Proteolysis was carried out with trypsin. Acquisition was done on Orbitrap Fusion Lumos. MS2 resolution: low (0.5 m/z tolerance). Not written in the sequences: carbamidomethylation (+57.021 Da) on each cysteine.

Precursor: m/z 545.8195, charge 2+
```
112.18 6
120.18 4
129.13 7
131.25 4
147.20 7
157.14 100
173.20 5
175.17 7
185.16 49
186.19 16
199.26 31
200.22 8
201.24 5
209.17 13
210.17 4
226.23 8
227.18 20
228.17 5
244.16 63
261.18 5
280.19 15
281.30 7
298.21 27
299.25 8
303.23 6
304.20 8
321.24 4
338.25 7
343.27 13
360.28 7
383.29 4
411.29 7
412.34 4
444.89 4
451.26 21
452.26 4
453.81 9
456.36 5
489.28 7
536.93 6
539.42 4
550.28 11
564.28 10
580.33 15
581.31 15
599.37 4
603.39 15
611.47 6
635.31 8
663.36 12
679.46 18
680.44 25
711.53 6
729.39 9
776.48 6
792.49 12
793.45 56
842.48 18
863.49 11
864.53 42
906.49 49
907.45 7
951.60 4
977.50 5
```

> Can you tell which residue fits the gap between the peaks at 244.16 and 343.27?
A gap of 99.11 fits valine (V), residue mass 99.07.

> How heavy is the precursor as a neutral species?
With 1.00728 as the proton mass, (m/z − 1.00728) × 2 = 1089.624 Da.

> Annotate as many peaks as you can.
{"y1+": 147.20, "y2+": 244.16, "y3+": 343.27, "y4+": 456.36, "y5+": 603.39, "y6+": 793.45, "y7+": 906.49, "y7++": 453.81, "b2+": 185.16, "b3+": 298.21, "b5+": 635.31, "y1-H2O+": 129.13, "y2-H2O+": 226.23, "y2-NH3+": 227.18, "y6-NH3+": 776.48, "b3-H2O+": 280.19, "a2+": 157.14, "prec-H2O++": 536.93, "y7+ M+1": 907.45}

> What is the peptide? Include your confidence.
AILW(kyn)M(ox)IVPK
Match confidence: 0.90

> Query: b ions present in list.
b2, b3 and b5.

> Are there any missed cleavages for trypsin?
Zero missed sites.

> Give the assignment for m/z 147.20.
Peak m/z 147.20 -> y1+: the last residue (K), charge 1+.